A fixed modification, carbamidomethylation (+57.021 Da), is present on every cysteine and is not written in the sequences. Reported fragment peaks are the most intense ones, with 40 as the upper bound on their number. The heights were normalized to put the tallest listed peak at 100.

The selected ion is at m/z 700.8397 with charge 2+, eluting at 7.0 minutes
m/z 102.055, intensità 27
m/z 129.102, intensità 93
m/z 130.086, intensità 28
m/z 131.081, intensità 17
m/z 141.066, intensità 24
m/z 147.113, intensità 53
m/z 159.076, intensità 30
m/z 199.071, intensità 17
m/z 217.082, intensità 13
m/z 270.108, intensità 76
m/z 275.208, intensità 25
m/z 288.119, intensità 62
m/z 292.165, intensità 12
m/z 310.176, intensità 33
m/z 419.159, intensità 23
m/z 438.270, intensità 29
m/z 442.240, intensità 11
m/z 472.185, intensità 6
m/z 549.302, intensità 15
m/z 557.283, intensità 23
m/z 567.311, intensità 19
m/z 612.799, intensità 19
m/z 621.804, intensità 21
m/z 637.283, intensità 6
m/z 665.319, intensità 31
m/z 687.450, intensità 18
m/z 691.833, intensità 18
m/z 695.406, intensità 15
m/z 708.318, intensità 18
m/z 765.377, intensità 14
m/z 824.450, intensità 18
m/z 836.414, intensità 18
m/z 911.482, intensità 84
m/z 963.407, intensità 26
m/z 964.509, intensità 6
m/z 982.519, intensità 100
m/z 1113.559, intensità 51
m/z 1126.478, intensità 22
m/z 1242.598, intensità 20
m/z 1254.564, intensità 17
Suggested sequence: ASEMASEKEYKK
Estimated probability: 99%
Mods: none; Molecular formula: C59H97N15O22S; Calculated mass: 1399.6653 Da; Error: -0.3 ppm; Intensity explained: 90%; Cleavages seen: 11 of 11; Protein match: Nebulette (NEBL, O76041); Residues: 440-451; Order not fixed by the main ion series: none
Identified fragments: 102.055: imm E, 129.102: y1-H2O, 130.086: y1-NH3, 131.081: a2, 141.066: b2-H2O, 147.113: y1, 159.076: b2, 199.071: internal SE-H2O, 217.082: internal SE, 270.108: b3-H2O, 275.208: y2, 288.119: b3, 292.165: internal YK, 419.159: b4, 438.270: y3, 472.185: b5-H2O, 549.302: y4-H2O, 557.283: y9^2, 567.311: y4, 612.799: y10-H2O^2, 621.804: y10^2, 665.319: y11^2, 691.833: prec-H2O^2, 695.406: y5, 824.450: y6, 911.482: y7, 963.407: b9, 964.509: y8-H2O, 982.519: y8, 1113.559: y9, 1126.478: b10, 1242.598: y10, 1254.564: b11

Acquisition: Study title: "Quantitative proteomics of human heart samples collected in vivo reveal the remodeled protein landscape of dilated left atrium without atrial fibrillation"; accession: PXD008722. Species: Homo sapiens. Conditions of this sample: material: right atrium biopsy; clinical group: mitral valve regurgitation; fraction: 6. The peptides result from digestion with trypsin. Fragment spectra were generated by HCD and measured on Q Exactive.